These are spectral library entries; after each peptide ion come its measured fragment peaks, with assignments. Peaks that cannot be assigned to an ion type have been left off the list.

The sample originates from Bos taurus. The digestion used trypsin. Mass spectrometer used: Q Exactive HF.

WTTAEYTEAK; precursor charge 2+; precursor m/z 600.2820
m_z:84.045 relInt:163 id:Imm-E-H2O
m_z:129.103 relInt:224 id:y1-H2O
m_z:147.112 relInt:242 id:y1
m_z:159.091 relInt:999 id:Imm-W
m_z:218.150 relInt:314 id:y2
m_z:288.133 relInt:187 id:b2
m_z:371.173 relInt:223 id:b3-H2O
m_z:611.307 relInt:252 id:y5
m_z:740.348 relInt:162 id:y6
m_z:811.397 relInt:237 id:y7
m_z:912.429 relInt:534 id:y8
Probability: 99%

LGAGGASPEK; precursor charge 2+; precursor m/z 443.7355
m_z:70.066 relInt:58 id:Imm-P
m_z:84.045 relInt:44 id:Imm-E-H2O
m_z:84.081 relInt:76 id:Imm-K-NH3
m_z:86.097 relInt:999 id:Imm-L/I
m_z:101.071 relInt:38 id:int GA-CO
m_z:102.055 relInt:50 id:Imm-E
m_z:129.065 relInt:67 id:int GA
m_z:129.102 relInt:101 id:y1-H2O
m_z:130.086 relInt:31 id:y1-NH3
m_z:143.118 relInt:94 id:a2
m_z:147.113 relInt:94 id:y1
m_z:171.113 relInt:393 id:b2
m_z:227.101 relInt:30 id:int PE
m_z:242.150 relInt:67 id:b3
m_z:373.210 relInt:175 id:y3
m_z:434.725 relInt:35 id:p-H2O^2+
m_z:460.238 relInt:60 id:y4
m_z:588.298 relInt:76 id:y6
m_z:645.322 relInt:199 id:y7
m_z:716.356 relInt:83 id:y8
m_z:773.379 relInt:193 id:y9
Probability: 99%

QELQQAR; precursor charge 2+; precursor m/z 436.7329
m_z:84.045 relInt:124 id:Imm-E-H2O
m_z:86.097 relInt:620 id:Imm-L/I
m_z:101.071 relInt:190 id:a1
m_z:102.055 relInt:35 id:Imm-E
m_z:112.088 relInt:17 id:Imm-R-NH3
m_z:158.093 relInt:19 id:y1-NH3
m_z:175.119 relInt:154 id:y1
m_z:230.114 relInt:97 id:a2
m_z:240.098 relInt:183 id:b2-H2O
m_z:241.081 relInt:76 id:b2-NH3
m_z:242.150 relInt:86 id:int LQ
m_z:246.156 relInt:177 id:y2
m_z:251.639 relInt:26 id:y4^2+
m_z:258.109 relInt:55 id:b2
m_z:299.668 relInt:47 id:y5-NH3^2+
m_z:308.185 relInt:36 id:y5^2+
m_z:353.180 relInt:38 id:b3-H2O
m_z:354.165 relInt:58 id:b3-NH3
m_z:357.188 relInt:56 id:y3-NH3
m_z:371.192 relInt:25 id:b3
m_z:374.215 relInt:324 id:y3
m_z:427.728 relInt:999 id:p-H2O^2+
m_z:484.260 relInt:26 id:y4-H2O
m_z:485.247 relInt:160 id:y4-NH3
m_z:502.273 relInt:310 id:y4
m_z:598.328 relInt:21 id:y5-NH3
m_z:609.297 relInt:26 id:b5-H2O
m_z:615.356 relInt:343 id:y5
m_z:744.393 relInt:33 id:y6
Probability: 99%

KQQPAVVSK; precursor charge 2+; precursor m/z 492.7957
m_z:70.066 relInt:99 id:Imm-P
m_z:72.081 relInt:389 id:Imm-V
m_z:84.081 relInt:721 id:Imm-K-NH3
m_z:101.071 relInt:72 id:Imm-Q
m_z:101.108 relInt:110 id:a1
m_z:129.102 relInt:999 id:y1-H2O
m_z:130.086 relInt:85 id:y1-NH3
m_z:147.113 relInt:317 id:y1
m_z:234.145 relInt:405 id:y2
m_z:239.150 relInt:96 id:b2-H2O
m_z:240.135 relInt:170 id:b2-NH3
m_z:333.212 relInt:126 id:y3
m_z:368.194 relInt:90 id:b3-NH3
m_z:385.222 relInt:91 id:b3
m_z:484.284 relInt:223 id:p-NH3^2+
m_z:600.371 relInt:331 id:y6
m_z:652.382 relInt:97 id:b6
m_z:710.417 relInt:104 id:y7-H2O
m_z:711.398 relInt:134 id:y7-NH3
m_z:856.485 relInt:164 id:y8
Probability: 99%

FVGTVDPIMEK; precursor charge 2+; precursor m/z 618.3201
m_z:86.096 relInt:30 id:Imm-L/I
m_z:120.081 relInt:695 id:Imm-F
m_z:129.102 relInt:25 id:y1-H2O
m_z:130.086 relInt:17 id:y1-NH3
m_z:131.081 relInt:11 id:int GT-CO
m_z:147.113 relInt:25 id:y1
m_z:157.096 relInt:10 id:int VG
m_z:159.076 relInt:32 id:int GT
m_z:183.150 relInt:11 id:int PI-CO
m_z:211.144 relInt:28 id:int PI
m_z:219.149 relInt:999 id:a2
m_z:247.144 relInt:231 id:b2
m_z:258.146 relInt:34 id:y2-H2O
m_z:261.090 relInt:11 id:int ME
m_z:276.156 relInt:28 id:y2
m_z:304.165 relInt:43 id:b3
m_z:326.170 relInt:17 id:int DPI
m_z:342.184 relInt:21 id:int PIM
m_z:373.172 relInt:21 id:int GTVD
m_z:387.202 relInt:25 id:b4-H2O
m_z:405.214 relInt:13 id:b4
m_z:407.195 relInt:107 id:y3
m_z:471.224 relInt:35 id:int PIME
m_z:486.247 relInt:50 id:y9-H2O^2+
m_z:535.784 relInt:15 id:y10-H2O^2+
m_z:599.322 relInt:14 id:y5-H2O
m_z:714.352 relInt:30 id:y6-H2O
m_z:732.358 relInt:101 id:y6
m_z:831.427 relInt:58 id:y7
m_z:932.478 relInt:38 id:y8
m_z:971.480 relInt:39 id:y9-H2O
m_z:989.494 relInt:390 id:y9
m_z:1088.557 relInt:12 id:y10
m_z:1089.566 relInt:12 id:y10 isotope
Probability: 99%